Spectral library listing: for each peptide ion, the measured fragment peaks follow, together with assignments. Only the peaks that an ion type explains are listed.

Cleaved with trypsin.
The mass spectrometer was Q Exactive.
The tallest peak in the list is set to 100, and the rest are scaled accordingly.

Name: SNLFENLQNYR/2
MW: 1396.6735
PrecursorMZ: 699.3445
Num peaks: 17
101.072 6 imm(Q)
102.056 9 imm(E)
120.082 32 imm(F)
136.076 10 imm(Y)
175.120 18 y1
185.056 9 b2-17
202.083 100 b2
315.167 24 b3
338.185 6 y2
452.227 12 y3
580.285 27 y4
693.371 19 y5
807.413 50 y6
918.449 8 y7-18
936.457 77 y7
1083.528 86 y8
1196.606 20 y9
Estimated probability: 99%

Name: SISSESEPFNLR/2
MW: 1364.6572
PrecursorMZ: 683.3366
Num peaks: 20
102.055 15 imm(E)
120.081 9 imm(F)
147.076 7 internal SS-28
157.061 8 internal SS-18
173.129 100 a2
175.071 8 internal SS
175.119 15 y1
199.071 7 internal SE-18
201.123 31 b2
217.082 10 internal SE
227.103 6 internal EP
270.145 7 b3-18
288.155 6 b3
357.177 6 b4-18
646.367 75 y5
775.408 12 y6
862.441 55 y7
991.481 17 y8
1078.516 30 y9
1165.550 90 y10
Estimated probability: 99%

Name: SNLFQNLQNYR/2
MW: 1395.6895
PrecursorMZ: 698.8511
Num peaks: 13
101.072 14 imm(Q)
120.081 66 imm(F)
136.076 30 imm(Y)
175.119 33 y1
202.083 100 b2
315.167 30 b3
580.286 20 y4
693.368 19 y5
807.411 47 y6
918.442 17 y7-17
935.471 72 y7
1082.536 56 y8
1195.623 16 y9
Estimated probability: 99%